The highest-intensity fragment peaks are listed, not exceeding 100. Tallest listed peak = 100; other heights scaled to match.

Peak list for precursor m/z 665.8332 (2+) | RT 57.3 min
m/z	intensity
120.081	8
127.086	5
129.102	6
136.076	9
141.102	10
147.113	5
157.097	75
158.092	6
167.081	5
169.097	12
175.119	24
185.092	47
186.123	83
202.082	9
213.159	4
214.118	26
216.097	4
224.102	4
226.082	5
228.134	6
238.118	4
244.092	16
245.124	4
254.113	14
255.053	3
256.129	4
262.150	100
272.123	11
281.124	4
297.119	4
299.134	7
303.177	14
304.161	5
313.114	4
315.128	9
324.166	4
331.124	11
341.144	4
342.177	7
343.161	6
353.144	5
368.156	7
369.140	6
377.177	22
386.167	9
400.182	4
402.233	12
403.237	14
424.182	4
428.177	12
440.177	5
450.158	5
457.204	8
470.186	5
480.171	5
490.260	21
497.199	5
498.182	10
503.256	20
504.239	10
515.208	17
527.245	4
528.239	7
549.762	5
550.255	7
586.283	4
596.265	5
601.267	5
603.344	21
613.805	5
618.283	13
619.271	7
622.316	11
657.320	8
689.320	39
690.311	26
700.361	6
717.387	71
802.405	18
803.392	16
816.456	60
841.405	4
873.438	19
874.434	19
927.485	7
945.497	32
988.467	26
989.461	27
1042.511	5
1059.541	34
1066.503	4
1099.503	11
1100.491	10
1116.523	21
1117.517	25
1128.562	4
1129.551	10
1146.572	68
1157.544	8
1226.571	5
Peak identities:
- 157.10: a2+
- 158.09: y1-NH3+
- 167.08: b2-H2O+
- 175.12: y1+
- 185.09: b2+
- 186.12: VN-CO internal
- 202.08: SN internal
- 214.12: VN internal
- 216.10: NE-CO internal
- 226.08: NE-H2O internal
- 228.13: NL internal
- 244.09: NE internal
- 245.12: y2-NH3+
- 254.11: b3-H2O+
- 262.15: y2+
- 272.12: b3+
- 281.12: PSN-H2O internal
- 299.13: PSN internal
- 313.11: SNE-H2O internal
- 331.12: SNE internal
- 343.16: NEV internal
- 368.16: b4-H2O+
- 369.14: b4-NH3+
- 377.18: y3+
- 386.17: b4+
- 428.18: PSNE internal
- 457.20: NEVN internal
- 490.26: y4+
- 497.20: b5-H2O+
- 498.18: b5-NH3+
- 515.21: b5+
- 527.25: PSNEV internal
- 596.27: b6-H2O+
- 603.34: y5+
- 613.81: y11-NH3++
- 622.32: y11++
- 657.32: parent-NH3++
- 700.36: y6-NH3+
- 717.39: y6+
- 816.46: y7+
- 841.41: b8+
- 927.49: y8-H2O+
- 945.50: y8+
- 1042.51: y9-NH3+
- 1059.54: y9+
- 1128.56: y10-H2O+
- 1129.55: y10-NH3+
- 1146.57: y10+
Best hit: SPSNEVNLLDSR
How sure: firm
PTMs: none | Formula: C54H91N17O22 | Precursor mass error: -0.5 ppm | Intensity explained: 64% | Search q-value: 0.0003 | Precursor neutral mass: 1329.652 Da | Peptide ends: one end was not made by the enzyme

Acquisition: The specimen is from Homo sapiens. Kinome profiling of an immortalized human Schwann cell line (02.3 2lambda) comparing a control line with three NF2 knockout clones generated by CRISPR-Cas9, to find kinases altered by NF2 loss in schwannoma models. Kinases were enriched by multiplexed inhibitor beads and measured by LC-MS/MS. The sample: strain: hTERT ipn02.3 2lambda Schwann cell line; material: cultured Schwann cells; genotype: NF2 knockout; clone: NF2 knockout clone 3; medium: DMEM with 10% fetal bovine serum; extract: multiplexed kinase inhibitor bead (MIB) enrichment. Proteins were digested with trypsin. Instrument used: Q Exactive HF. Fragmentation used: HCD.